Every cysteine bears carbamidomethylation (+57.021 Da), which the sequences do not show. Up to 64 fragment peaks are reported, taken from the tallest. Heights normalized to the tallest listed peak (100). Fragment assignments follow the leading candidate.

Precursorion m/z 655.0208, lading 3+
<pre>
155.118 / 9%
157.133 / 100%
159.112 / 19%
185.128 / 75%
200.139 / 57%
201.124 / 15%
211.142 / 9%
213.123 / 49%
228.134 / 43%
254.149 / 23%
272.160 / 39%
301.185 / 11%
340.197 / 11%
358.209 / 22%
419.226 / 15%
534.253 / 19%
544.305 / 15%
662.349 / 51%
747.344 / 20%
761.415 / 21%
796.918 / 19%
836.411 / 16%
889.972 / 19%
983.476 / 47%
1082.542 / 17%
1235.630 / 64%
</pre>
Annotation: 419.226 [y4]; 534.253 [y5]; 662.349 [y6]; 761.415 [y7]; 1235.630 [y11]; 796.918 [y15 2+]; 889.972 [y17 2+]; 185.128 [b2]; 272.160 [b3]; 254.149 [b3-H2O]; 157.133 [a2]; 200.139 [int. KA]; 201.124 [int. LS]; 301.185 [int. TKA]; 358.209 [int. GTKA]
Putative peptide: ALSVGTKAPEFTVKDTNGK
Confidence: strong, 90%
Modifications: none
Calculated mass: 1962.0422 Da
Share of listed intensity explained: 68%
Bond coverage: 8 of 18
Precursor neutral mass: 1962.041 Da
Order not shown by the fragments: A1-L2, G5-A8, P9-T12, T16-K19

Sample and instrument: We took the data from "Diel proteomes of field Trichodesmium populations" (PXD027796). The sample: organism: Trichodesmium; material: colonies of mixed morphology; setting: open ocean surface, subtropical Atlantic; extract: SDS protein extract, tryptic digest. For digestion, trypsin was used. The instrument used was Q Exactive HF.